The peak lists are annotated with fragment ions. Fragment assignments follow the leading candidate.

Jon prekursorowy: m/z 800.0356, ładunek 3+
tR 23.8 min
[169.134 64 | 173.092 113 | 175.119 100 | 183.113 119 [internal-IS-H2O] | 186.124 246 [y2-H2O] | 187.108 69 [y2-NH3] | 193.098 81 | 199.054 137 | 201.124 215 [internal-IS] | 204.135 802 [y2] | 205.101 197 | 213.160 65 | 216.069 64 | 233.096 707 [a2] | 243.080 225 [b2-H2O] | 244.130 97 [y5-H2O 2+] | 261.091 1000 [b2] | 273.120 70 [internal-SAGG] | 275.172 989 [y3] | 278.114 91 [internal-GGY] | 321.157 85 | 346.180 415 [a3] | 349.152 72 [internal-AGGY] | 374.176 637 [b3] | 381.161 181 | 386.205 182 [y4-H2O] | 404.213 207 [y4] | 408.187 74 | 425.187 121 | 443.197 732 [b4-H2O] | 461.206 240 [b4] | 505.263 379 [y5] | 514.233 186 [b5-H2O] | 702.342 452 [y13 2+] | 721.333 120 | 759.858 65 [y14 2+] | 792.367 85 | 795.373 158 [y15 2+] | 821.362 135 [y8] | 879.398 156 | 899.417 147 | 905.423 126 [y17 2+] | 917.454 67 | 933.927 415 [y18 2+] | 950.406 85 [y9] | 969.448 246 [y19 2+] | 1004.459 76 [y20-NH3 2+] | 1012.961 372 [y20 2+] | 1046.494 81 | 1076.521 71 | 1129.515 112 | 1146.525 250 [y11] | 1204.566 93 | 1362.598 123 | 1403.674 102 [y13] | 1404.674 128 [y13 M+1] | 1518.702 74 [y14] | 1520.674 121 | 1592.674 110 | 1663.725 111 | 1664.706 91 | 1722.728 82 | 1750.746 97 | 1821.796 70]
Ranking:
1) [Formyl]-TMISAGGYADTRPVESNDTEAGK - strong, 90%
Molecular formula: C98H156N28O40S
Theoretical neutral mass: 2397.0754 Da
Error: +4.0 ppm
Cleavages seen: 15 of 22
Protein match: OmpA-like domain-containing protein (NITMOv2_2507, A0A0K2GD97)
Location: 468-490
Organism: Nitrospira moscoviensis
Residues the ladder does not order: T1-M2, G7-Y8, T11-R12, P13-V14, S16-D18, G22-K23

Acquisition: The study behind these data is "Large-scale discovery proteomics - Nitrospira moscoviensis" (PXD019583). Derived from Nitrospira moscoviensis. Experimental condition: strain: M-1; genome: NZ_CP011801.1; material: cells; medium: NOB mineral salts medium with nitrite; setting: membrane bioreactor, steady state; extract: membrane protein fraction (DDM solubilised). Proteins were cut into peptides with trypsin. Which instrument? Q Exactive.